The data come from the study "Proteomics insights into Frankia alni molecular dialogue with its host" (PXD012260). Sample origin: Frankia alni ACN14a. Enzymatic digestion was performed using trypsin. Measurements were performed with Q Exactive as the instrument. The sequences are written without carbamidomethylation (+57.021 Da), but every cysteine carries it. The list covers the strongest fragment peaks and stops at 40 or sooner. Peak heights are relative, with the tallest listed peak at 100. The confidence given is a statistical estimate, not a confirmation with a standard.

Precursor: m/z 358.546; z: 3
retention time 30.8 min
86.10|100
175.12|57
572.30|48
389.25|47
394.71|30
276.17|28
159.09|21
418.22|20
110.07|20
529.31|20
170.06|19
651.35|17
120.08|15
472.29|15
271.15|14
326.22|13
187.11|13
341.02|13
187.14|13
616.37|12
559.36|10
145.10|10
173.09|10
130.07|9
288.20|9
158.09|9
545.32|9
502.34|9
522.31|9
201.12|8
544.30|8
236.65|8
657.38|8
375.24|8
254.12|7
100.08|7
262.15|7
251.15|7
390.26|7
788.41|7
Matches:
#1 NRFPGIITR (99%)
Modified residues: none | Molecular formula: C48H80N16O12 | Explained intensity: 53% | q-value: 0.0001 | Protein match: Molybdenum binding protein (modA, Q0RC93) | Protein's organism: Frankia alni | Precursor neutral mass: 1072.616 Da | Residues whose order the peaks leave open: N1-R2
Annotated peaks: 86.10 (immonium L/I), 120.08 (immonium F), 158.09 (y1-NH3), 175.12 (y1), 254.12 (b2-NH3), 271.15 (b2), 276.17 (y2), 389.25 (y3), 418.22 (b3), 502.34 (y4), 544.30 (a5), 559.36 (y5), 572.30 (b5)